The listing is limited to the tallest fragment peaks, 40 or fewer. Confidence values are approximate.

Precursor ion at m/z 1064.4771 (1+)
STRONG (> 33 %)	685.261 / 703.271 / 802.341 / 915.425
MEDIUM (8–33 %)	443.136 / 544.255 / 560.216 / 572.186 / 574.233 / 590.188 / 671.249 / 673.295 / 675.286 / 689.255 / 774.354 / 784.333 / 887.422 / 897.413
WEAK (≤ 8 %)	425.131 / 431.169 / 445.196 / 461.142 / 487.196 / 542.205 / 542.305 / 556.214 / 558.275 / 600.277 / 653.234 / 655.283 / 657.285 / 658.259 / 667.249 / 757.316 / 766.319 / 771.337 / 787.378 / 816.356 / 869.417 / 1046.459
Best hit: IEEDSEVLM, probability 99%
PTMs: none | Mass error: -4.2 ppm | Matched intensity: 65% | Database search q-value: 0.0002 | Species: Homo sapiens | Neutral mass: 1063.470 Da | Order taken from the database: I1-D4
Peak identities:
b7: 802.341
b6: 703.271
b8: 915.425
b6-H2O: 685.261
b7-H2O: 784.333
b8-H2O: 897.413
a7: 774.354
b5: 574.233
y6-H2O: 675.286
a8: 887.422
b4: 487.196
b5-H2O: 556.214
int(EEDS): 461.142
prec-H2O: 1046.459
int(DSEV): 431.169

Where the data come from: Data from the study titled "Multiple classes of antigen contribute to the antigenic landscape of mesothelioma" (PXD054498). The sample was sourced from Homo sapiens. The sample: material: pleural effusion cells; clinical group: epithelioid malignant pleural mesothelioma; extract: HLA class I peptides (W6/32 immunoprecipitation). Prep note: protease digestion skipped. The experiment used Bruker Daltonics timsTOF series as its mass spectrometer.